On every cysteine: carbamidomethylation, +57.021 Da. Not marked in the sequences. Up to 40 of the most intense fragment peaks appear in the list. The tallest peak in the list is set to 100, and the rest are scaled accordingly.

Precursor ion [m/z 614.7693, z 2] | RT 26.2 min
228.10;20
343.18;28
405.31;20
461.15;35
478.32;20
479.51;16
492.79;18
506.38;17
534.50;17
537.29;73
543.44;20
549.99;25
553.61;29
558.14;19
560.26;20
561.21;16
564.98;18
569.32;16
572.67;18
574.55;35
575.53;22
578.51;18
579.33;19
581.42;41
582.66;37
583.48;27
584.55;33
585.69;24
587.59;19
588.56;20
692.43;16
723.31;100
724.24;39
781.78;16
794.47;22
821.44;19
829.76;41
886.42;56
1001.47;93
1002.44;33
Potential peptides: {"LNDYWNEM[+15.9949]K": "99%"}
Mass error: +0.8 ppm
Bonds covered: 4 of 8
Species: Homo sapiens
Observed mass: 1227.524 Da
Order not shown by the fragments: L1-N2, N6-K9
Annotation: 228.10: b2, 343.18: b3, 506.38: b4, 537.29: y4, 692.43: b5, 723.31: y5, 724.24: y5+i, 886.42: y6, 1001.47: y7, 1002.44: y7+i

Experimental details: The sample was sourced from Homo sapiens. Sample details: strain: HEK293 Flp-In T-REx; material: cells; genotype: tetracycline-inducible BirA*-glucocorticoid receptor (wild type GR); treatment: vehicle (ethanol); time: 2 h; temperature: 37 °C (no heat shock); extract: SUMO2/3 immunoprecipitation. The peptides result from digestion with trypsin. The measurements used LTQ Orbitrap Elite as the mass spectrometer and CID for fragmentation. Low-resolution MS/MS; allow 0.5 m/z on fragment masses.